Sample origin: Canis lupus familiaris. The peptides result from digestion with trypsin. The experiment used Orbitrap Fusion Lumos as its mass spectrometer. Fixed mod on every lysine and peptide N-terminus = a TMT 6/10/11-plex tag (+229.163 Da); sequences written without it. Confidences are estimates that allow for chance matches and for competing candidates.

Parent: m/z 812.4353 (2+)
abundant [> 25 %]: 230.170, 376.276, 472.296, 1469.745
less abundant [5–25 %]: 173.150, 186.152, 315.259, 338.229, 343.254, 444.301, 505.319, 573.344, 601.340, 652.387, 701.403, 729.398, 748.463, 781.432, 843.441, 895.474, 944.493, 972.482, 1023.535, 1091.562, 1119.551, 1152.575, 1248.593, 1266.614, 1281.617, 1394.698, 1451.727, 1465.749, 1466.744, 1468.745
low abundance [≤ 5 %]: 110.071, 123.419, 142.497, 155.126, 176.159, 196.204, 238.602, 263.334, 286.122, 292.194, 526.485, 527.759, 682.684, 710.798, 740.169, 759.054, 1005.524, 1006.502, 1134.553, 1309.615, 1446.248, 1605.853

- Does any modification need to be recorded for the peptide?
  No reportable modification.

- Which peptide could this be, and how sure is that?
  1. LEEQNEFEK, confident

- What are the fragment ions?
  230.170 = intact tag, 315.259 = a1, 343.254 = b1, 376.276 = y1, 444.301 = a2, 472.296 = b2, 505.319 = y2, 573.344 = a3, 601.340 = b3, 652.387 = y3, 701.403 = a4, 729.398 = b4, 781.432 = y4, 843.441 = b5, 895.474 = y5, 944.493 = a6, 972.482 = b6, 1005.524 = y6-H2O, 1006.502 = y6-NH3, 1023.535 = y6, 1091.562 = a7, 1119.551 = b7, 1134.553 = y7-H2O, 1152.575 = y7, 1248.593 = b8, 1281.617 = y8

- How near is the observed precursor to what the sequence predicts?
  From the calculated m/z, 812.4351, an error of +0.2 ppm follows.

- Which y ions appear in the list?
  y1, y2, y3, y4, y5, y6, y7 and y8.